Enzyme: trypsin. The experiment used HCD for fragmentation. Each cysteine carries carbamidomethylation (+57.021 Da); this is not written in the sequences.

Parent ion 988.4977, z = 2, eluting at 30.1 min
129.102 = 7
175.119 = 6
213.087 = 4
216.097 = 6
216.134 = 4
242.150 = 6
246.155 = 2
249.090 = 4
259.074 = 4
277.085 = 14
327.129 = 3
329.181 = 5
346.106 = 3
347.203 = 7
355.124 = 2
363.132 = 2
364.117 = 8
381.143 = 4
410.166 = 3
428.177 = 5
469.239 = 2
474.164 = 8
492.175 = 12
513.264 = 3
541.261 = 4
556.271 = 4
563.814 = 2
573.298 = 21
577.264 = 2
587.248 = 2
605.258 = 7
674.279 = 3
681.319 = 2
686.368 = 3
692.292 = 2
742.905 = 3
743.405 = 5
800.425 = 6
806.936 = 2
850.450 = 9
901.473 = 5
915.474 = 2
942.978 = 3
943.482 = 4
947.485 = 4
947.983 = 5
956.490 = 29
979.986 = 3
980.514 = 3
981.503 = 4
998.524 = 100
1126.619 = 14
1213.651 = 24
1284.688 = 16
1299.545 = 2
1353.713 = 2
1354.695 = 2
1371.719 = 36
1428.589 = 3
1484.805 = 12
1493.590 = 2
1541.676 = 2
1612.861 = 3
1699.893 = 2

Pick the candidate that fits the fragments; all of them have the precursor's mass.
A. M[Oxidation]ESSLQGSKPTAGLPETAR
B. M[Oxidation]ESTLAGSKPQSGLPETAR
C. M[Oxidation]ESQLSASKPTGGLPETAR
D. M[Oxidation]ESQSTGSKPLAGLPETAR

Which one? C, M[Oxidation]ESQLSASKPTGGLPETAR.

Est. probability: 99%
Explained peaks:
y1	175.119
y2	246.155
y3	347.203
y5	573.298
y7	743.405
y8	800.425
y9	901.473
y10	998.524
y11	1126.619
y11(2+)	563.814
y12	1213.651
y13	1284.688
y14	1371.719
y14(2+)	686.368
y15	1484.805
y15(2+)	742.905
y16	1612.861
y16(2+)	806.936
y17	1699.893
y17(2+)	850.450
b2	277.085
b3	364.117
b4	492.175
b5	605.258
b6	692.292
y5-NH3	556.271
y10-H2O	980.514
y10-NH3	981.503
y14-H2O	1353.713
y14-NH3	1354.695
b2-CH4SO	213.087
b2-H2O	259.074
b3-H2O	346.106
b4-CH4SO	428.177
b4-H2O	474.164
b5-CH4SO	541.261
b5-H2O	587.248
b6-H2O	674.279
a2	249.090
a5	577.264
precursor-CH4SO(2+)	956.490
int SQ	216.097
int SK	216.134
int QL	242.150
int SQL	329.181